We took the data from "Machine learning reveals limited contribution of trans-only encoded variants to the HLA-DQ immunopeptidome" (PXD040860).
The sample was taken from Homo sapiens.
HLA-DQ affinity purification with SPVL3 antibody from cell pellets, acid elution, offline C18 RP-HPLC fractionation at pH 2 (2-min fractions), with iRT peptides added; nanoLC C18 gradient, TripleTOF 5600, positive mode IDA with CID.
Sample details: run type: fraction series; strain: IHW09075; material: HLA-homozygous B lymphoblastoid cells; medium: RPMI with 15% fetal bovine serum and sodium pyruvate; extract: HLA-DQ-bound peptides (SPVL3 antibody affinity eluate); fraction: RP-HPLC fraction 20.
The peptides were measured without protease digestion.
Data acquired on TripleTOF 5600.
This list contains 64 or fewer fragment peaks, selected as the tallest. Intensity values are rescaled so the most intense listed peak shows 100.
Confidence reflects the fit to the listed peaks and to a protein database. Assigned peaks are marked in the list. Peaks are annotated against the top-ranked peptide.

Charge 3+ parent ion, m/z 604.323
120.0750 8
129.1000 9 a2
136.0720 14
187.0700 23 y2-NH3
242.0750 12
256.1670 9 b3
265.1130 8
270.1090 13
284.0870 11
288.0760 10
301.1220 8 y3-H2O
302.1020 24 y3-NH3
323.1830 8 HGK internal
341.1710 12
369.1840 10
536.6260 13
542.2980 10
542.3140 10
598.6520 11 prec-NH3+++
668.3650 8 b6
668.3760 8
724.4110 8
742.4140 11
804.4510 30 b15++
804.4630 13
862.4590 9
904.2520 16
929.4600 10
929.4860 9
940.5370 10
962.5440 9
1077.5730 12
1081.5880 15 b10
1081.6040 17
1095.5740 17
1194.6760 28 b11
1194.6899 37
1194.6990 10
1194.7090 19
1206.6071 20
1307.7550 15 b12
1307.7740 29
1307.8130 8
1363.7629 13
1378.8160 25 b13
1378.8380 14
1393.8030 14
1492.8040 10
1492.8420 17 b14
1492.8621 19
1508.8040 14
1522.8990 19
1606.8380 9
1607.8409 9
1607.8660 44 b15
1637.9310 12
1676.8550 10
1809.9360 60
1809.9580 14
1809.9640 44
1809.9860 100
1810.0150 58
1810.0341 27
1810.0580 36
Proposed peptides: {"VGVFQHGKVEIIANDQG": "99%"}
Modifications: none; Chemical formula: C80H127N23O25; Theoretical neutral mass: 1809.9373 Da; Matched intensity: 24%; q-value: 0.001; Precursor neutral mass: 1809.947 Da